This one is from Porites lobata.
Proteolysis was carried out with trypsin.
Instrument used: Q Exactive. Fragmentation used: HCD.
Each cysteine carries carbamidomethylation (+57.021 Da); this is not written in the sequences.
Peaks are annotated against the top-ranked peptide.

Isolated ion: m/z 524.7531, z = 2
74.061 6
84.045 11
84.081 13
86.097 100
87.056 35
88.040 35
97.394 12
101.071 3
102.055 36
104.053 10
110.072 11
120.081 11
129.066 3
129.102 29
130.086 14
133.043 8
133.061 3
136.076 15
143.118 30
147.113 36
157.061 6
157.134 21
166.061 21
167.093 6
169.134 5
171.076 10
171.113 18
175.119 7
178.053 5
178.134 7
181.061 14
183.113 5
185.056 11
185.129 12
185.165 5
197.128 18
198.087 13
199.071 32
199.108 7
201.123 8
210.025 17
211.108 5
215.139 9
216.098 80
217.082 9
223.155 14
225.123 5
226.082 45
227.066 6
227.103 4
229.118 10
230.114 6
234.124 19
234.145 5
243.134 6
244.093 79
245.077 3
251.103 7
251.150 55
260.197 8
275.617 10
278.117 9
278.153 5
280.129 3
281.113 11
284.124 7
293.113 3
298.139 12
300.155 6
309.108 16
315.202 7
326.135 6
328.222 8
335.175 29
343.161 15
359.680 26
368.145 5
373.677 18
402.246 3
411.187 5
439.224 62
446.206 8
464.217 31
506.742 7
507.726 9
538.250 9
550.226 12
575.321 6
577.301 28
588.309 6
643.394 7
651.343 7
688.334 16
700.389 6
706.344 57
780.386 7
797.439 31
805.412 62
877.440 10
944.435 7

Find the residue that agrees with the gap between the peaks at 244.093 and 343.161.
The step is 99.068; valine (V) has residue mass 99.068 and matches it.

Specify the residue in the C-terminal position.
Lysine, K.

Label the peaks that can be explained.
84.045	imm(E-H2O)
84.081	imm(K-NH3)
86.097	imm(L/I)
87.056	a1
102.055	imm(E)
104.053	imm(M)
129.102	y1-H2O
130.086	y1-NH3
147.113	y1
201.123	internal EV-CO
211.108	internal EV-H2O
215.139	internal EI-CO
216.098	a2
225.123	internal EI-H2O
226.082	b2-H2O
227.066	b2-NH3
229.118	internal EV
243.134	internal EI
244.093	b2
278.153	y2
300.155	internal IEG
326.135	b3-NH3
335.175	y3
343.161	b3
446.206	y4-H2O
464.217	y4
577.301	y5
688.334	y6-H2O
706.344	y6
805.412	y7

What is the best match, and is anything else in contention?
1. NEVEIEGMK (0.99)

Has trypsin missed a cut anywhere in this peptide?
The peptide contains none.

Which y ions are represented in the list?
y1, y2, y3, y4, y5, y6 and y7.

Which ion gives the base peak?
m/z 86.097 is identified as imm(L/I), representing the immonium ion of leucine or isoleucine.